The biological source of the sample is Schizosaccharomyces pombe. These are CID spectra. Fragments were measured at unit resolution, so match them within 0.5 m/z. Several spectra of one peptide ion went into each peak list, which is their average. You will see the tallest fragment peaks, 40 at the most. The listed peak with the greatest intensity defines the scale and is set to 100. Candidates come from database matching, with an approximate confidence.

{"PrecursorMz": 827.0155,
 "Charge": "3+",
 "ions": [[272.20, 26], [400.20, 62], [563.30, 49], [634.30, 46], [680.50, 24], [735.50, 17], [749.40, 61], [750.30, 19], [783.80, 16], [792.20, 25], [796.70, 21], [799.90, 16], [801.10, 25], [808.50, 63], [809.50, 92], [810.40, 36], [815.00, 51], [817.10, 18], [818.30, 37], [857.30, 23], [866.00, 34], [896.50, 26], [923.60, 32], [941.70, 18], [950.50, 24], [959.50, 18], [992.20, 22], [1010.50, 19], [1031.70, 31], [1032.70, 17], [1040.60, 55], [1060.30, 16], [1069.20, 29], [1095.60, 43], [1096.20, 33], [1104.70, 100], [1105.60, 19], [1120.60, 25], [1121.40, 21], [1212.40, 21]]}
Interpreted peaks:
- y2, 272.20
- y4, 400.20
- y5, 563.30
- y6 or b10²⁺, 634.30
- y12²⁺, 680.50
- b12²⁺ or y13-H2O²⁺, 735.50
- y7, 749.40
- y7 iso1, 750.30
- b13-NH3²⁺ or b13-H2O²⁺, 783.80
- b13²⁺, 792.20
- y14-H2O²⁺, 817.10
- b14²⁺, 866.00
- y8, 896.50
- b15²⁺, 923.60
- y9, 1010.50
- b17²⁺, 1040.60
- b18²⁺, 1069.20
- b19-H2O²⁺, 1095.60
- b19²⁺, 1104.70
- b9, 1120.60
- b9 iso1, 1121.40
Proposed peptides:
#1 KPDDEEDYQFSDNFDAYGAPR | firm, 99%
Modifications: none | Theoretical neutral mass: 2478.0248 Da | Matched intensity: 56% | From protein: Uncharacterized protein C4C3.09 (SPBC4C3.09, O43062) | Order taken from the database: K1-Q9, F10-D12, P20-R21